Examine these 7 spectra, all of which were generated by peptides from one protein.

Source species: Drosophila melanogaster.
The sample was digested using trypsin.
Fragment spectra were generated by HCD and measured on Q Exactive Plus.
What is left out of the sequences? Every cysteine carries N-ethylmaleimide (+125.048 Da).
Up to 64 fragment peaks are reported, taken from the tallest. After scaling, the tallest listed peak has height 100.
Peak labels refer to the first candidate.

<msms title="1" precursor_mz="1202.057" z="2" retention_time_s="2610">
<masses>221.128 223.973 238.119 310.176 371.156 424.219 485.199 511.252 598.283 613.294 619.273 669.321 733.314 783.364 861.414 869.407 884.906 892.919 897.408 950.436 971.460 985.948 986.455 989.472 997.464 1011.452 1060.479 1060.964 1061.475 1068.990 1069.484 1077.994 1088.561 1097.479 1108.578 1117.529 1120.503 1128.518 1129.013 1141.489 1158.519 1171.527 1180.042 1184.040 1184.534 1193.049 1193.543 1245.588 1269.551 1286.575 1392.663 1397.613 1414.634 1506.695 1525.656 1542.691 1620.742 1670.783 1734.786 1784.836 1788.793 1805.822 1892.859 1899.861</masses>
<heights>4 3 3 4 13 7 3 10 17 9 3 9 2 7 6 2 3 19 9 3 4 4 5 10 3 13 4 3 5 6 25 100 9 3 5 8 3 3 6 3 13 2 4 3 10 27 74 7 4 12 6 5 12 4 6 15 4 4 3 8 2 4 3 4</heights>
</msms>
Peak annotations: 310.176 is y(2), 424.219 is y(3), 511.252 is y(4), 598.283 is y(5), 669.321 is y(6), 783.364 is y(7), 897.408 is y(8), 1011.452 is y(9), 1158.519 is y(10), 1286.575 is y(11), 1414.634 is y(12), 1542.691 is y(13), 1670.783 is y(14), 1784.836 is y(15), 892.919 is y(15)(2+), 1899.861 is y(16), 950.436 is y(16)(2+), 985.948 is y(17)(2+), 1077.994 is y(19)(2+), 1128.518 is y(20)(2+), 619.273 is b(6), 733.314 is b(7), 861.414 is b(8), 989.472 is b(9), 1117.529 is b(10), 1245.588 is b(11), 1392.663 is b(12), 1506.695 is b(13), 1620.742 is b(14), 1734.786 is b(15), 1805.822 is b(16), 1892.859 is b(17), 1141.489 is y(10)-NH3, 1269.551 is y(11)-NH3, 1397.613 is y(12)-NH3, 1525.656 is y(13)-NH3, 1068.990 is y(19)-H2O(2+), 1069.484 is y(19)-NH3(2+), 971.460 is b(9)-H2O, 1788.793 is b(16)-NH3, 221.128 is a(2), 1193.049 is parent-H2O(2+), 1193.543 is parent-NH3(2+), 371.156 is int. PSAD, 485.199 is int. PSADN, 613.294 is int. PSADNK, 986.455 is y(17)(2+) iso1, 1129.013 is y(20)(2+) iso1
Top candidate: FTPSADNKQQQFNNNASSNYK [very strong, 99%]

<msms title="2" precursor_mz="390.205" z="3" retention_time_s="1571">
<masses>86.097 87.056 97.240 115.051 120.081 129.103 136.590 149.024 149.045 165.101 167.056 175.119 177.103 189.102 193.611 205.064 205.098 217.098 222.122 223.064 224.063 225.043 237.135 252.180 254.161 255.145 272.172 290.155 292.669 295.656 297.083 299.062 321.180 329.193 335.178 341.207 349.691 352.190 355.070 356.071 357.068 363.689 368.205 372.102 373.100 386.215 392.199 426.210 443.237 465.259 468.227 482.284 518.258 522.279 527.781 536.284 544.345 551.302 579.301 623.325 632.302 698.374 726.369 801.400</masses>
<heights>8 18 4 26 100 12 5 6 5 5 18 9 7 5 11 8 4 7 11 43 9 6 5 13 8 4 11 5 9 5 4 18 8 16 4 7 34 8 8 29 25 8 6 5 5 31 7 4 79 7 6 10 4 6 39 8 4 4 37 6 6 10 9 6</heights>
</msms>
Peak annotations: 175.119 is y(1), 272.172 is y(2), 136.590 is y(2)(2+), 329.193 is y(3), 165.101 is y(3)(2+), 386.215 is y(4), 193.611 is y(4)(2+), 443.237 is y(5), 222.122 is y(5)(2+), 295.656 is y(6)(2+), 801.400 is y(9), 527.781 is y(11)(2+), 352.190 is y(11)(3+), 115.051 is b(2), 368.205 is b(4), 465.259 is b(5), 522.279 is b(6), 579.301 is b(7), 290.155 is b(7)(2+), 726.369 is b(8), 363.689 is b(8)(2+), 392.199 is b(9)(2+), 254.161 is y(2)-H2O, 255.145 is y(2)-NH3, 426.210 is y(5)-NH3, 87.056 is a(2), 551.302 is a(7), 698.374 is a(8), 177.103 is int. GF-CO, 205.098 is int. GF, 120.081 is Imm-F
Top candidate: GGPRPGGFGGGPR [very strong, 99%]

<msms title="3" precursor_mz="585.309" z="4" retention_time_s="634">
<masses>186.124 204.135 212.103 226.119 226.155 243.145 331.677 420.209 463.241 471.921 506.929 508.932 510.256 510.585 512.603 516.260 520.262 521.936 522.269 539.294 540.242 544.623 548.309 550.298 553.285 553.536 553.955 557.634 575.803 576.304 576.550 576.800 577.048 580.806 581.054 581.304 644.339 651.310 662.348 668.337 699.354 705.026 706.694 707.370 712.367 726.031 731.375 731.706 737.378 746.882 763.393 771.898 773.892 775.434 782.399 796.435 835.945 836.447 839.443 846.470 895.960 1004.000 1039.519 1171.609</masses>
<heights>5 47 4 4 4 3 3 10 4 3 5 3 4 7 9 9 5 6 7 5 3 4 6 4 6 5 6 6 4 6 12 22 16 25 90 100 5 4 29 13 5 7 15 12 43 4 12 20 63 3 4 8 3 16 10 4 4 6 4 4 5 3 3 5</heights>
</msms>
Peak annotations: 204.135 is y(2), 420.209 is y(4), 548.309 is y(5), 662.348 is y(6), 331.677 is y(6)(2+), 775.434 is y(7), 846.470 is y(8), 1171.609 is y(11), 707.370 is y(13)(2+), 471.921 is y(13)(3+), 771.898 is y(14)(2+), 835.945 is y(15)(2+), 557.634 is y(15)(3+), 705.026 is y(19)(3+), 737.378 is y(20)(3+), 553.285 is y(20)(4+), 226.155 is b(2), 539.294 is b(5), 668.337 is b(6), 796.435 is b(7), 463.241 is b(8)(2+), 1039.519 is b(9), 520.262 is b(9)(2+), 746.882 is b(13)(2+), 782.399 is b(14)(2+), 521.936 is b(14)(3+), 895.960 is b(16)(2+), 712.367 is b(19)(3+), 731.375 is b(20)(3+), 186.124 is y(2)-H2O, 644.339 is y(6)-H2O, 763.393 is y(14)-NH3(2+), 226.119 is b(4)-NH3(2+), 522.269 is b(5)-NH3, 651.310 is b(6)-NH3, 575.803 is b(10)-NH3(2+), 773.892 is b(14)-NH3(2+), 580.806 is parent-H2O(4+), 581.054 is parent-NH3(4+), 212.103 is int. PN, 243.145 is int. NK, 540.242 is int. PNQAE, 553.536 is y(20)(4+) iso1, 576.304 is b(10)-NH3(2+) iso1, 581.304 is parent-NH3(4+) iso1, 731.706 is b(20)(3+) iso1, 836.447 is y(15)(2+) iso1
Top candidate: KPNQAEKENKPNNALNKTDGK [very strong, 99%]

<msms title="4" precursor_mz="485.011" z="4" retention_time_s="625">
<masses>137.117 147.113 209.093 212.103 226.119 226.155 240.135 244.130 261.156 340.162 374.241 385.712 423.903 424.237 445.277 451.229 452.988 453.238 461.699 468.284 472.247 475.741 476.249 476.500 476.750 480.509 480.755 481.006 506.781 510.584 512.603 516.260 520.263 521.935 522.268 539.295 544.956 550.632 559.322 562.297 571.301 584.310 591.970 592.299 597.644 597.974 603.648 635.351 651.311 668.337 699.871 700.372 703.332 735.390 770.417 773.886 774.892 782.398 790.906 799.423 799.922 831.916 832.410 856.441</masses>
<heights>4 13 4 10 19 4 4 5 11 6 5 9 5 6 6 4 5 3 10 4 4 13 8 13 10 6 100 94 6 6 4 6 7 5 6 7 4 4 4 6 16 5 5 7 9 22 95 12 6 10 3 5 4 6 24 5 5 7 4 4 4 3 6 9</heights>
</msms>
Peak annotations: 147.113 is y(1), 261.156 is y(2), 374.241 is y(3), 445.277 is y(4), 559.322 is y(5), 770.417 is y(7), 385.712 is y(7)(2+), 506.781 is y(9)(2+), 571.301 is y(10)(2+), 635.351 is y(11)(2+), 423.903 is y(11)(3+), 699.871 is y(12)(2+), 735.390 is y(13)(2+), 799.423 is y(14)(2+), 856.441 is y(15)(2+), 603.648 is y(16)(3+), 452.988 is y(16)(4+), 226.155 is b(2), 539.295 is b(5), 668.337 is b(6), 520.263 is b(9)(2+), 584.310 is b(10)(2+), 782.398 is b(14)(2+), 521.935 is b(14)(3+), 597.644 is b(16)(3+), 244.130 is y(2)-NH3, 562.297 is y(10)-H2O(2+), 790.906 is y(14)-NH3(2+), 451.229 is b(4)-NH3, 226.119 is b(4)-NH3(2+), 522.268 is b(5)-NH3, 651.311 is b(6)-NH3, 773.886 is b(14)-NH3(2+), 480.509 is parent-H2O(4+), 480.755 is parent-NH3(4+), 212.103 is int. PN, 340.162 is int. PNQ, 424.237 is y(11)(3+) iso1, 453.238 is y(16)(4+) iso1, 481.006 is parent-NH3(4+) iso1, 700.372 is y(12)(2+) iso1, 799.922 is y(14)(2+) iso1
Top candidate: KPNQAEKENKPNNALNK [very strong, 99%]

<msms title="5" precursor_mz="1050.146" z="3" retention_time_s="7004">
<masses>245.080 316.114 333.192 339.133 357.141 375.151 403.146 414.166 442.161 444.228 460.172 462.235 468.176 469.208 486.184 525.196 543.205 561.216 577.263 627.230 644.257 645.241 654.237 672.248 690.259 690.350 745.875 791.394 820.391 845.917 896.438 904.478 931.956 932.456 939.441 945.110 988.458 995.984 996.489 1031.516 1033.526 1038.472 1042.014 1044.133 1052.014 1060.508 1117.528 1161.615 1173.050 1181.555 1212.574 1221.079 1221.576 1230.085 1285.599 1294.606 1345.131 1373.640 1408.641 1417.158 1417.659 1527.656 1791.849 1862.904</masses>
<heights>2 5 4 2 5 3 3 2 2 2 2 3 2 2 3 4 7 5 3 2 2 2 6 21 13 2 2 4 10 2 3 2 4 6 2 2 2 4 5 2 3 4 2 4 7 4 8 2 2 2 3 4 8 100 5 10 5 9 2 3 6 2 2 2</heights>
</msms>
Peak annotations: 333.192 is y(2), 462.235 is y(3), 577.263 is y(4), 690.350 is y(5), 791.394 is y(6), 904.478 is y(7), 1033.526 is y(8), 1161.615 is y(9), 745.875 is y(12)(2+), 845.917 is y(14)(2+), 896.438 is y(15)(2+), 1862.904 is y(16), 931.956 is y(16)(2+), 995.984 is y(17)(2+), 1060.508 is y(18)(2+), 1117.528 is y(19)(2+), 1181.555 is y(20)(2+), 1230.085 is y(21)(2+), 1294.606 is y(22)(2+), 1345.131 is y(23)(2+), 1373.640 is y(24)(2+), 1417.158 is y(25)(2+), 945.110 is y(25)(3+), 316.114 is b(3), 403.146 is b(4), 460.172 is b(5), 561.216 is b(6), 690.259 is b(7), 444.228 is y(3)-H2O, 1173.050 is y(20)-NH3(2+), 1221.079 is y(21)-H2O(2+), 1221.576 is y(21)-NH3(2+), 1285.599 is y(22)-H2O(2+), 442.161 is b(5)-H2O, 543.205 is b(6)-H2O, 672.248 is b(7)-H2O, 375.151 is a(4), 1044.133 is parent-H2O(3+), 245.080 is int. DE, 469.208 is int. EPQN, 932.456 is y(16)(2+) iso1, 996.489 is y(17)(2+) iso1, 1417.659 is y(25)(2+) iso1
Top candidate: ADESGTEPQNEQATAEEEAKELTLDEWK [very strong, 99%]

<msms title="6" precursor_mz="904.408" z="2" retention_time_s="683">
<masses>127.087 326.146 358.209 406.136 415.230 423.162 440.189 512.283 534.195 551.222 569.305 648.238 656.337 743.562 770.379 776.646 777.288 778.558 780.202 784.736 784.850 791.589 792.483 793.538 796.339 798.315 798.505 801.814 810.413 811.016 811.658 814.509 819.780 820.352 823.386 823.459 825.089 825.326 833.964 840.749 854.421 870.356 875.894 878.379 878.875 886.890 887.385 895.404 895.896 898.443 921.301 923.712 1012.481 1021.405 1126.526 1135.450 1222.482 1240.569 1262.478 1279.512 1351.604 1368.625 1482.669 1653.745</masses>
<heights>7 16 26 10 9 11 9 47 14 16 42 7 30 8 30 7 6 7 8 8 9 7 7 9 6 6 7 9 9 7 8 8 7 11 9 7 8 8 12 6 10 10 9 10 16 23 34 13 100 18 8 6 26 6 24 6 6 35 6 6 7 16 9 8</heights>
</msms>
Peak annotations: 358.209 is y(3), 415.230 is y(4), 512.283 is y(5), 569.305 is y(6), 656.337 is y(7), 770.379 is y(8), 898.443 is y(9), 1012.481 is y(10), 1126.526 is y(11), 1240.569 is y(12), 1368.625 is y(13), 1482.669 is y(14), 1653.745 is y(16), 875.894 is y(17)(2+), 326.146 is b(4), 440.189 is b(5), 796.339 is b(8), 1351.604 is y(13)-NH3, 423.162 is b(5)-NH3, 551.222 is b(6)-NH3, 1021.405 is b(10)-NH3, 1135.450 is b(11)-NH3, 1222.482 is b(12)-NH3, 1279.512 is b(13)-NH3, 127.087 is a(2), 895.404 is parent-H2O(2+), 895.896 is parent-NH3(2+)
Top candidate: GPGNNQNNNQNSGPGPNK [very strong, 99%]

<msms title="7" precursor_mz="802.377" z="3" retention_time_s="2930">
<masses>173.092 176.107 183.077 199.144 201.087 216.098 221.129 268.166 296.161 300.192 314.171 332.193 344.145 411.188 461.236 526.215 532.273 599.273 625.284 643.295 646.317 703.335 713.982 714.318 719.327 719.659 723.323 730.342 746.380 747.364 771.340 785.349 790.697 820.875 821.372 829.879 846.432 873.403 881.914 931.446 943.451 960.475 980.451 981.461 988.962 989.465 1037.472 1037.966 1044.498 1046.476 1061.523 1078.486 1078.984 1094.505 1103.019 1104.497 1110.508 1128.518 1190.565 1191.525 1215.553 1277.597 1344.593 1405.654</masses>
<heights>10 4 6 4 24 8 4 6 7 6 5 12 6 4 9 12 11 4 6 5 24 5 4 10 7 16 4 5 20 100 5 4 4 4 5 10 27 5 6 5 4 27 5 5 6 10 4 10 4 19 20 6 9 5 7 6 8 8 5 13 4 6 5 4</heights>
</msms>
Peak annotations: 332.193 is y(4), 461.236 is y(5), 532.273 is y(6), 646.317 is y(7), 747.364 is y(8), 846.432 is y(9), 960.475 is y(10), 1061.523 is y(11), 1190.565 is y(12), 1277.597 is y(13), 881.914 is y(17)(2+), 931.446 is y(18)(2+), 988.962 is y(19)(2+), 1046.476 is y(20)(2+), 1103.019 is y(21)(2+), 201.087 is b(2), 314.171 is b(3), 643.295 is b(6), 1128.518 is b(10), 1215.553 is b(11), 1344.593 is b(12), 723.323 is b(13)(2+), 829.879 is b(15)(2+), 1037.472 is b(19)(2+), 730.342 is y(8)-NH3, 943.451 is y(10)-NH3, 1044.498 is y(11)-NH3, 873.403 is y(17)-NH3(2+), 980.451 is y(19)-NH3(2+), 1037.966 is y(20)-NH3(2+), 183.077 is b(2)-H2O, 296.161 is b(3)-H2O, 411.188 is b(4)-H2O, 526.215 is b(5)-H2O, 625.284 is b(6)-H2O, 981.461 is b(9)-H2O, 1110.508 is b(10)-H2O, 599.273 is b(11)-H2O(2+), 714.318 is b(13)-H2O(2+), 771.340 is b(14)-H2O(2+), 820.875 is b(15)-H2O(2+), 821.372 is b(15)-NH3(2+), 173.092 is a(2), 216.098 is int. TN, 344.145 is int. IDD, 989.465 is y(19)(2+) iso1
Top candidate: EAIDDVNKNESETNVTNAEGGAK [very strong, 99%]

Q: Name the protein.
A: LD07162p (vig, Q9V426).

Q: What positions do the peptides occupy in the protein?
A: KPNQAEKENKPNNALNK (78-94), KPNQAEKENKPNNALNKTDGK (78-98), FTPSADNKQQQFNNNASSNYK (100-120), EAIDDVNKNESETNVTNAEGGAK (251-273), ADESGTEPQNEQATAEEEAKELTLDEWK (274-301), GGPRPGGFGGGPR (388-400), GPGNNQNNNQNSGPGPNK (451-468).

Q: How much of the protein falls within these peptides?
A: 25% of the protein: 124 of 490 residues.